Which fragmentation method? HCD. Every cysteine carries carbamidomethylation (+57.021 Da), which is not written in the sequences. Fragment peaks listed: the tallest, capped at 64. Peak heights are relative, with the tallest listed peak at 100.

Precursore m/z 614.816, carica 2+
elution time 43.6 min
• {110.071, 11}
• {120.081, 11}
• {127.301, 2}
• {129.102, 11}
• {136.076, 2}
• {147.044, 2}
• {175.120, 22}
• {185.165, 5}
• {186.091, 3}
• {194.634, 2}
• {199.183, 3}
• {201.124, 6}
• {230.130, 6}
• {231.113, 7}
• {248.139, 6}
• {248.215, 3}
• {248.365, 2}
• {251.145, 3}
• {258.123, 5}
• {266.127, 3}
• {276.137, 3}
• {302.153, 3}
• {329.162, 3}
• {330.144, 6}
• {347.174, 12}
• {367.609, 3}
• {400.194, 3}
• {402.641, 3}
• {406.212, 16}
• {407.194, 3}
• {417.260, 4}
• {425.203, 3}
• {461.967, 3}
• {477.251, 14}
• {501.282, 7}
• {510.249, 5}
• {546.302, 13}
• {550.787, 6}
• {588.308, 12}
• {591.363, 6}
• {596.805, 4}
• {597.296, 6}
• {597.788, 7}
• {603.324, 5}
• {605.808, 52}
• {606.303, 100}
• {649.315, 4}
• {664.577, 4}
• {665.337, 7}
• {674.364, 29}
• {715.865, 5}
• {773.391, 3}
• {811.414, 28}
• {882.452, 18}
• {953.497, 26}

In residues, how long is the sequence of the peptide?
10 residues in total.

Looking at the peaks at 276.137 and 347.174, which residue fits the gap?
A gap of 71.037 fits alanine (A), residue mass 71.037.

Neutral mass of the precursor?
By the relation M = (m/z − 1.00728) × 2, M is 1227.617 Da.

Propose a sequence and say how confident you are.
#1 QFAAHQENKR: 99%

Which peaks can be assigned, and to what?
  110.071 imm H
  120.081 imm F
  175.120 y1
  248.139 a2
  258.123 b2-H2O
  266.127 int HQ
  276.137 b2
  329.162 b3-H2O
  330.144 b3-NH3
  347.174 b3
  406.212 y6^2+
  417.260 y3
  477.251 y8^2+
  546.302 y4
  550.787 y9^2+
  605.808 precursor-H2O^2+
  606.303 precursor-NH3^2+
  674.364 y5
  811.414 y6
  882.452 y7
  953.497 y8